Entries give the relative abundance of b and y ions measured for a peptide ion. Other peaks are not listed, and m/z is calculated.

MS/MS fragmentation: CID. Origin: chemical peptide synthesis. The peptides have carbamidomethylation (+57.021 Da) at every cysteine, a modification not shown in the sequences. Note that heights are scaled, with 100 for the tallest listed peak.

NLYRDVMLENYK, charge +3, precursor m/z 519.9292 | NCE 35
228.134; 6 b2
333.676; 5 y5++
381.201; 7 b6++
399.197; 7 y6++
424.219; 2 y3
446.721; 6 b7++
503.263; 5 b8++
553.262; 10 y4
584.295; 2 y9++
662.326; 1 b5
666.346; 100 y5
722.369; 2 y11++
761.394; 7 b6
797.386; 11 y6
892.435; 4 b7

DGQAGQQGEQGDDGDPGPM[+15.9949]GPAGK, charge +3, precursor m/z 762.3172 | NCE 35
288.644; 2 y6++
301.114; 2 b3
337.171; 4 y7++
372.151; 14 b4
414.208; 100 y9++
429.173; 13 b5
471.721; 4 y10++
500.232; 7 y11++
557.231; 13 b6
576.281; 2 y6
615.259; 3 y13++
673.334; 12 y7
685.290; 16 b7
707.799; 15 y15++
730.355; 57 y8
742.311; 3 b8
800.831; 17 y17++
827.408; 83 y9
864.860; 12 y18++
871.354; 15 b9
928.889; 11 y19++
942.435; 3 y10
992.919; 7 y21++
999.413; 25 b10
1056.434; 4 b11
1114.483; 2 y12
1171.461; 6 b12
1286.488; 4 b13
1343.509; 2 b14
1458.536; 47 b15
1612.611; 2 b17

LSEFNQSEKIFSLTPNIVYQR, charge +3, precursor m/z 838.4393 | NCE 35
445.248; 9 y7++
466.241; 8 y3
495.772; 5 y8++
532.256; 1 b9++
565.309; 9 y4
588.798; 4 b10++
591.277; 1 b5
595.830; 2 y10++
662.333; 5 b11++
669.364; 3 y11++
678.393; 3 y5
705.849; 8 b12++
719.336; 4 b6
725.906; 2 y12++
762.391; 7 b13++
789.954; 5 y13++
792.436; 6 y6
806.368; 3 b7
812.914; 54 b14++
889.489; 100 y7
897.991; 2 y15++
918.462; 2 b16++
935.411; 4 b8
975.004; 7 b17++
990.537; 32 y8
1024.539; 11 b18++
1063.505; 3 b9
1092.576; 2 y18++
1103.621; 6 y9
1106.070; 2 b19++
1170.099; 1 b20++
1176.589; 5 b10
1190.653; 8 y10
1323.658; 4 b11
1337.721; 2 y11
1410.690; 2 b12
1523.774; 3 b13
1624.822; 4 b14

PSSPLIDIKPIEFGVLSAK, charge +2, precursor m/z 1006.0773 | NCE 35
305.182; 2 y3
418.266; 4 y4
482.261; 8 b5
524.805; 3 b10++
574.356; 5 y6
581.348; 1 b11++
595.345; 12 b6
651.395; 2 y12++
708.909; 2 y13++
710.372; 26 b7
719.403; 1 b13++
721.424; 12 y7
747.914; 1 b14++
765.451; 4 y14++
797.448; 10 b15++
823.456; 20 b8
850.467; 8 y8
853.990; 2 b16++
870.519; 62 y16++
897.506; 5 b17++
914.035; 28 y17++
933.025; 7 b18++
951.551; 18 b9
957.551; 10 y18++
963.551; 7 y9
1048.604; 3 b10
1060.604; 100 y10
1161.688; 5 b11
1188.699; 52 y11
1290.730; 7 b12
1301.783; 54 y12
1416.810; 46 y13
1437.799; 5 b13
1494.820; 1 b14
1529.894; 12 y14
1593.889; 6 b15
1642.978; 1 y15
1706.973; 5 b16
1740.031; 3 y16
1794.005; 1 b17
1865.042; 2 b18

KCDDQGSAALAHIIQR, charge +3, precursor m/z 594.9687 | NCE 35
303.178; 1 y2
333.706; 7 y5++
369.224; 2 y6++
404.160; 1 b3
416.262; 10 y3
425.767; 2 y7++
461.285; 2 y8++
467.190; 7 b9++
519.187; 4 b4
523.732; 3 b10++
529.346; 11 y4
540.320; 1 y10++
559.251; 2 b11++
568.830; 4 y11++
627.780; 6 b12++
632.860; 2 y12++
647.245; 1 b5
666.405; 18 y5
684.322; 10 b13++
690.373; 5 y13++
704.267; 1 b6
737.442; 11 y6
740.864; 2 b14++
747.887; 10 y14++
791.299; 2 b7
804.894; 4 b15++
827.902; 100 y15++
850.526; 4 y7
862.336; 3 b8
921.563; 2 y8
933.373; 5 b9
1046.457; 2 b10
1117.494; 3 b11

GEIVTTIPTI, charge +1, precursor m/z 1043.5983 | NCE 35
300.155; 3 b3
330.202; 3 y3
399.224; 4 b4
443.286; 4 y4
500.271; 3 b5
544.334; 1 y5
601.319; 8 b6
645.382; 1 y6
714.403; 100 b7
744.450; 1 y7
912.504; 3 b9

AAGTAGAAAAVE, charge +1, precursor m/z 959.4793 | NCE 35
500.246; 3 b7
571.283; 8 b8
588.299; 2 y7
642.321; 18 b9
659.336; 3 y8
713.358; 36 b10
812.426; 100 b11
817.405; 9 y10

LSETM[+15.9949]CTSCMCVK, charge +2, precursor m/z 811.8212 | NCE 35
246.181; 4 y2
406.212; 37 y3
431.214; 10 b4
443.185; 2 y7++
523.200; 4 y8++
537.252; 31 y4
578.249; 14 b5
596.718; 6 y9++
647.242; 45 y10++
697.283; 53 y5
711.763; 29 y11++
738.280; 18 b6
755.279; 33 y12++
784.315; 100 y6
839.327; 6 b7
885.363; 57 y7
926.359; 4 b8
1045.393; 100 y8
1086.390; 10 b9
1192.429; 41 y9
1217.431; 12 b10
1293.476; 31 y10
1377.461; 8 b11
1422.519; 4 y11
1476.530; 18 b12

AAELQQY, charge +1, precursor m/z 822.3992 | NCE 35
272.124; 7 b3
310.140; 5 y2
385.208; 20 b4
438.198; 14 y3
513.267; 48 b5
551.282; 10 y4
641.325; 100 b6
680.325; 8 y5